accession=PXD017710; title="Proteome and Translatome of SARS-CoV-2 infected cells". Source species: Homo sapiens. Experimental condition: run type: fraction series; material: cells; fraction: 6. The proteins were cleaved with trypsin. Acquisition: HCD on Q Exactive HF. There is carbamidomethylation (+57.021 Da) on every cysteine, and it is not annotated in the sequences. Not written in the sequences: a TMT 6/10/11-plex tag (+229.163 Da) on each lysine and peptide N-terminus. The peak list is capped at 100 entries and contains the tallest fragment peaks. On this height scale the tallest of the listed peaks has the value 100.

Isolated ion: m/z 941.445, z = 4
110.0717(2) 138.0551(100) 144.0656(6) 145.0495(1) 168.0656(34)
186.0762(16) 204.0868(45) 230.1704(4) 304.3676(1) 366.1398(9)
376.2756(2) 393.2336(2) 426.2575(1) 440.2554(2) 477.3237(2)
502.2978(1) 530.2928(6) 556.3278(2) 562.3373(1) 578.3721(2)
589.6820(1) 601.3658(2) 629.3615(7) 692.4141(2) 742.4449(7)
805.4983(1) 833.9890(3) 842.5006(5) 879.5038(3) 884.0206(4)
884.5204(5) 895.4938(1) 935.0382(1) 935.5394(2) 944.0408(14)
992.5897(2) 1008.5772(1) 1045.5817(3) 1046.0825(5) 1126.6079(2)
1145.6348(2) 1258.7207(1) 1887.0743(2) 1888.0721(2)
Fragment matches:
m/z 376.2756: y1 +K
m/z 477.3237: y2 +T
m/z 578.3721: y3 +T
m/z 692.4141: y4 +N
m/z 805.4983: y5 +I
m/z 393.2336: b1 +Y
m/z 530.2928: b2 +H
m/z 629.3615: b3 +V
m/z 742.4449: b4 +L
m/z 879.5038: b5 +H
m/z 440.2554: b5++
m/z 992.5897: b6 +I
m/z 502.2978: a2
m/z 601.3658: a3
m/z 138.0551: HexNAc fragment
m/z 144.0656: HexNAc fragment
m/z 168.0656: HexNAc-2H2O
m/z 186.0762: HexNAc-H2O
m/z 204.0868: HexNAc
m/z 366.1398: HexHexNAc
m/z 842.5006: Y0++
m/z 944.0408: Y1++
m/z 1045.5817: Y2++
m/z 1126.6079: Y3++
m/z 1887.0743: Y1
m/z 110.0717: immonium H
m/z 230.1704: tag ion
m/z 1046.0825: Y2++ iso1
m/z 1888.0721: Y1 iso1
Peptide candidates:
1. YHVLHINTTK with an N-glycan of about 2077 Da, composition not settled, taking the precursor as the M+2 isotope peak (probable, 90%)
Neutral mass: 3761.751 Da